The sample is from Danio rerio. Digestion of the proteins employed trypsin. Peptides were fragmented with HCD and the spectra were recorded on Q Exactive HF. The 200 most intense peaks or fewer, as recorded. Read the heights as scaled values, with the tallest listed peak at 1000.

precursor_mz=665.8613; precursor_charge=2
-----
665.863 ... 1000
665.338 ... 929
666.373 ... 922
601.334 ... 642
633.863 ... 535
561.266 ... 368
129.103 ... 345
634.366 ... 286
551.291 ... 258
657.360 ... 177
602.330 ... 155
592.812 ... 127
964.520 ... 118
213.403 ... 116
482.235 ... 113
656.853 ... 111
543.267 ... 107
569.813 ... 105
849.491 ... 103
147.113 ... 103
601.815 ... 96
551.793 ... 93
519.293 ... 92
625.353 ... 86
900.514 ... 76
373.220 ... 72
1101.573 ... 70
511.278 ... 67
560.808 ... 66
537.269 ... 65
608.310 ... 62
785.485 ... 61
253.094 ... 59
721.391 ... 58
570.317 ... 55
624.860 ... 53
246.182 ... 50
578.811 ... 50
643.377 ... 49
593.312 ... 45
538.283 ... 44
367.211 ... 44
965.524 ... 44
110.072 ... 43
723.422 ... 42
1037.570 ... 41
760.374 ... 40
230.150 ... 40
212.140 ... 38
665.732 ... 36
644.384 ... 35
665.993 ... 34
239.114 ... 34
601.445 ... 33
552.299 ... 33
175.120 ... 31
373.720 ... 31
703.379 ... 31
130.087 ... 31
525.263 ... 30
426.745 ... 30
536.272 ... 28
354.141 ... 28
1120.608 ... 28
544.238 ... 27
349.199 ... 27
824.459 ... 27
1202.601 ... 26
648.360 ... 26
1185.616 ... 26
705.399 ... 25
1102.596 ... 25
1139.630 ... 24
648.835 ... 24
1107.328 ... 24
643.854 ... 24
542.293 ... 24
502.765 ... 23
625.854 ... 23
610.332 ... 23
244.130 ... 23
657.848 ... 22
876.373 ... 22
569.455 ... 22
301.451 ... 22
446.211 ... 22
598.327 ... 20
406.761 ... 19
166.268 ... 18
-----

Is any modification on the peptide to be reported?
The answer is yes: oxidation on M9.

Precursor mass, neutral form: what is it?
The neutral mass is 1329.708 Da, from (m/z − 1.00728) × 2.

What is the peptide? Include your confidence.
* KTHDKITNM(ox)VK | confident

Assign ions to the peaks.
110.07	imm. H
129.10	y1-H2O
130.09	y1-NH3
147.11	y1
212.14	b2-H2O
230.15	b2
246.18	y2
349.20	b3-H2O
354.14	internal-THD
367.21	b3
482.24	b4
519.29	y9-CH4SO 2+
542.29	y9-H2O 2+
543.27	b9 2+
551.29	y9 2+
551.79	y9 2+ isotope
552.30	y9 2+ 2nd isotope
569.81	y10-CH4SO 2+
570.32	y10-CH4SO 2+ isotope
592.81	b10 2+
593.31	b10 2+ isotope
601.82	y10 2+
608.31	y5
610.33	b5
633.86	p-CH4SO 2+
634.37	p-CH4SO 2+ isotope
656.85	p-H2O 2+
657.36	p-NH3 2+
665.86	p 2+
703.38	y6-H2O
705.40	b6-H2O
721.39	y6
723.42	b6
785.49	y7-CH4SO
824.46	b7
849.49	y7
900.51	y8-CH4SO
964.52	y8
965.52	y8 isotope
1037.57	y9-CH4SO
1101.57	y9
1120.61	b10-CH4SO
1185.62	y10-NH3
1202.60	y10

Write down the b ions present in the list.
b2, b3, b4, b5, b6, b7, b9 and b10.